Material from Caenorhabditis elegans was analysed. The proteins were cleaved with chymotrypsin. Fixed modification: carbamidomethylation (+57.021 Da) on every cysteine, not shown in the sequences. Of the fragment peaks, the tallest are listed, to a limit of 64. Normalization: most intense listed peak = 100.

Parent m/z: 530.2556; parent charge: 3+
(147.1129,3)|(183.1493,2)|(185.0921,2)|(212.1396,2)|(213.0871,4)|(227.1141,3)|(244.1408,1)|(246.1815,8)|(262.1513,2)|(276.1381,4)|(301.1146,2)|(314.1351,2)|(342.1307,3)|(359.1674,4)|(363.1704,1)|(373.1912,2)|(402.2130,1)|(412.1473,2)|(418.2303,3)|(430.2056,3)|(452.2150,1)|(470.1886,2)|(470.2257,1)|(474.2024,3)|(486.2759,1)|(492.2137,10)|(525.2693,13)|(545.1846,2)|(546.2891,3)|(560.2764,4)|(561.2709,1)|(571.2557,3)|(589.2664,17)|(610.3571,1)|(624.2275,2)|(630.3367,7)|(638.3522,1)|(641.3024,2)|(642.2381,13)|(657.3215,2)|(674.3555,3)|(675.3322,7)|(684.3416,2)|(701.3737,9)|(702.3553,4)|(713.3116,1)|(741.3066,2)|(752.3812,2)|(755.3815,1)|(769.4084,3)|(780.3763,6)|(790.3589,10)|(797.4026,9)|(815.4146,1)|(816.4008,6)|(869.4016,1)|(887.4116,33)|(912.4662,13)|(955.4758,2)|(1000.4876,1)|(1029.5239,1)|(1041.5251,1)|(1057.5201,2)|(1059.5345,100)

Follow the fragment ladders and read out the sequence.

Precursor at m/z 530.2556 and 3+, hence neutral mass 1587.745 Da.

y-ion series, C-terminus onward, starting at 19.018 (water plus a proton):
y1 147.1129: +128.0951 = K
y2 246.1815: +99.0686 = V
y4 418.2303: +172.0488 = a mass that would fit D + G
y5 546.2891: +128.0588 = Q
y6 675.3322: +129.0431 = E
y7 790.3589: +115.0267 = D
y8 887.4116: +97.0527 = P
y9 1000.4876: +113.0760 = L/I
From the final y ion to the full peptide (MH+): 588.26 = an open gap

From the N-terminus, the b series, with one proton (1.007) as its origin:
b2 276.1381: +275.1308 = a mass that would fit F + Q, or K + M(+15.99)
b3 363.1704: +87.0323 = S
b4 492.2137: +129.0433 = E
b5 589.2664: +97.0527 = P
b6 702.3553: +113.0889 = L/I

That gives <275.1308>SEPLPDEQ<172.0488>VK; these steps do not settle the rest. Any L could be I.

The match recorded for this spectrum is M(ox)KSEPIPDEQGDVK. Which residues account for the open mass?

275.1308 = M(ox)K (calculated 275.130)
172.0488 = GD (calculated 172.048)
The peptide's calculated mass is 1587.745 Da.

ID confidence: very high, 99%
Assigned peaks: 147.11 = y1, 246.18 = y2, 418.23 = y4, 546.29 = y5, 675.33 = y6, 790.36 = y7, 887.41 = y8, 1000.49 = y9, 657.32 = y12(2+), 276.14 = b2, 363.17 = b3, 492.21 = b4, 589.27 = b5, 702.36 = b6, 869.40 = y8-H2O, 212.14 = b2-CH4SO, 474.20 = b4-H2O, 525.27 = b5-CH4SO, 571.26 = b5-H2O, 638.35 = b6-CH4SO, 684.34 = b6-H2O, 713.31 = b13-NH3(2+), 561.27 = a5, 674.36 = a6, 301.11 = internal QGD, 314.14 = internal SEP, 342.13 = internal PDE, 470.19 = internal PDEQ, 642.24 = internal PDEQGD